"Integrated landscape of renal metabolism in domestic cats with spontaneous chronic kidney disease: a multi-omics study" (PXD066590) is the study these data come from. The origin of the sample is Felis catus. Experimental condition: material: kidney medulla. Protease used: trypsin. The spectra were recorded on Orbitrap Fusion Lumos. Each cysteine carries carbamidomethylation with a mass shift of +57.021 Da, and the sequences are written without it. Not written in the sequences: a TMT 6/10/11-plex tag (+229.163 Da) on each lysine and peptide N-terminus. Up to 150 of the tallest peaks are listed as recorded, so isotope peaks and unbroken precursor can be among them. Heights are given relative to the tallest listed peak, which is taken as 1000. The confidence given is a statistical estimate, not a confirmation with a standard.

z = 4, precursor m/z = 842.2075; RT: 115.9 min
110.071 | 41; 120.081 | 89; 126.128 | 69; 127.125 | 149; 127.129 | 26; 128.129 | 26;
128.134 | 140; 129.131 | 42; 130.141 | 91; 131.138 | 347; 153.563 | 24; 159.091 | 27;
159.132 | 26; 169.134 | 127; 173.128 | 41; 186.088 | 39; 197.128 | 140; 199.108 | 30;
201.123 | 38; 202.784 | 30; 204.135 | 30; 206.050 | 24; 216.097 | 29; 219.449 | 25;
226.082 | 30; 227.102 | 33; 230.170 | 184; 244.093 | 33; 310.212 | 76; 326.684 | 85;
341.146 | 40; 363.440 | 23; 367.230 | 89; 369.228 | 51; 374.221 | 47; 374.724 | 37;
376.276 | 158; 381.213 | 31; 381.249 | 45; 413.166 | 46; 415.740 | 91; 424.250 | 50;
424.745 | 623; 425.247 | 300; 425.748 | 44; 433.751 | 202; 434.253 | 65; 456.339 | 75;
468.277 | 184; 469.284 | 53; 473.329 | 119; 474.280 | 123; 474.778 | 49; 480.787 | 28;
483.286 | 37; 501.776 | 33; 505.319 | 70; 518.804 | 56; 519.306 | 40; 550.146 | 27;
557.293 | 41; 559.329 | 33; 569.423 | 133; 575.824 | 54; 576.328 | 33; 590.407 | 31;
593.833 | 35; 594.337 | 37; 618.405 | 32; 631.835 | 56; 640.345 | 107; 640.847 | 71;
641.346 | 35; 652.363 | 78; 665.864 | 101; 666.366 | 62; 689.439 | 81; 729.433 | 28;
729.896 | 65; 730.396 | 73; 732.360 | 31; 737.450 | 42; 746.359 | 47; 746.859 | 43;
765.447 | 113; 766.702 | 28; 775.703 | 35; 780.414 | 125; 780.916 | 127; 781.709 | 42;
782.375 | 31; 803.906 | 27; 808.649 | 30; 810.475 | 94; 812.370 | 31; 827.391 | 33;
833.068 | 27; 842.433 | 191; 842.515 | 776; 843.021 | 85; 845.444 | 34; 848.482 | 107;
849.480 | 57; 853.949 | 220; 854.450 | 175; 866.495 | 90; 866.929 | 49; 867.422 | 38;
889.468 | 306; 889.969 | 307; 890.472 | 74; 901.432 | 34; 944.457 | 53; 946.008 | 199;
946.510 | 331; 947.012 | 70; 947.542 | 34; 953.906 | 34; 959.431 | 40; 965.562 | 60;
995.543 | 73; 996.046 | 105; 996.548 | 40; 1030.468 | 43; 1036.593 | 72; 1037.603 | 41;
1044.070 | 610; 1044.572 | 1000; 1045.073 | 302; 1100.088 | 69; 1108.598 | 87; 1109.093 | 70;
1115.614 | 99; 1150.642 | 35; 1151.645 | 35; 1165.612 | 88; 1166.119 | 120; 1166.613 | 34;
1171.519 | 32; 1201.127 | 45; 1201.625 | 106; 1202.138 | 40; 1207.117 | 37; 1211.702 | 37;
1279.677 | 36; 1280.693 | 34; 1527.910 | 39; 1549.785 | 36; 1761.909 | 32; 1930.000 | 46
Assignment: HTPSLTVANEPVLAFTQGSPERDALEK
Assignment confidence: 99%
Mods: only the fixed ones
Formula: C143[13C]8H243N37[15N]2O47
Calculated mass: 3364.8033 Da
Error: -0.7 ppm
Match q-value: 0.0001
Order taken from the database: P3-S4, G18-S19, P20-E21, R22-D23
Labelled peaks: {"110.071": "immonium H", "120.081": "immonium F", "126.128": "reporter ion", "127.125": "reporter ion", "127.129": "reporter ion", "128.129": "reporter ion", "128.134": "reporter ion", "129.131": "reporter ion", "130.141": "reporter ion", "131.138": "reporter ion", "169.134": "internal PV-CO", "173.128": "internal SL-CO", "186.088": "internal AN", "197.128": "internal PV", "199.108": "internal TP", "201.123": "internal SL", "216.097": "internal NE-CO", "226.082": "internal NE-H2O", "227.102": "internal EP", "230.170": "tag ion", "244.093": "internal NE", "310.212": "internal PVL", "326.684": "b4++", "341.146": "internal NEP", "367.230": "b1+", "374.221": "b5-H2O++", "374.724": "b5-H2O++ iso1", "376.276": "y1+", "381.249": "internal PVLA", "424.745": "b6-H2O++", "425.247": "b6-H2O++ iso1", "425.748": "b6-H2O++ iso2", "433.751": "b6++", "434.253": "b6++ iso1", "468.277": "b2+", "469.284": "b2+ iso1", "474.280": "b7-H2O++", "474.778": "b7-H2O++ iso1", "480.787": "y6++", "483.286": "b7++", "505.319": "y2+", "518.804": "b8++", "519.306": "b8++ iso1", "575.824": "b9++", "576.328": "b9++ iso1", "593.833": "y8++", "594.337": "y8++ iso1", "618.405": "y3+", "631.835": "b10-NH3++", "640.345": "b10++", "640.847": "b10++ iso1", "641.346": "b10++ iso2", "652.363": "b4+", "665.864": "y10++", "666.366": "y10++ iso1", "689.439": "y4+", "729.896": "y11++", "730.396": "y11++ iso1", "737.450": "a5+", "765.447": "b5+", "780.414": "y12++", "780.916": "y12++ iso1", "845.444": "y13-NH3++", "848.482": "b6-H2O+", "849.480": "b6-H2O+ iso1", "853.949": "y13++", "854.450": "y13++ iso1", "866.495": "b6+", "889.468": "y14++", "889.969": "y14++ iso1", "890.472": "y14++ iso2", "946.008": "y15++", "946.510": "y15++ iso1", "947.012": "y15++ iso2", "947.542": "b7-H2O+", "965.562": "b7+", "995.543": "y16++", "996.046": "y16++ iso1", "996.548": "y16++ iso2", "1036.593": "b8+", "1037.603": "b8+ iso1", "1044.070": "y17++", "1044.572": "y17++ iso1", "1045.073": "y17++ iso2", "1100.088": "y18-NH3++", "1108.598": "y18++", "1109.093": "y18++ iso1", "1150.642": "b9+", "1151.645": "b9+ iso1", "1165.612": "y19++", "1166.119": "y19++ iso1", "1166.613": "y19++ iso2", "1201.127": "y20++", "1201.625": "y20++ iso1", "1279.677": "b10+"}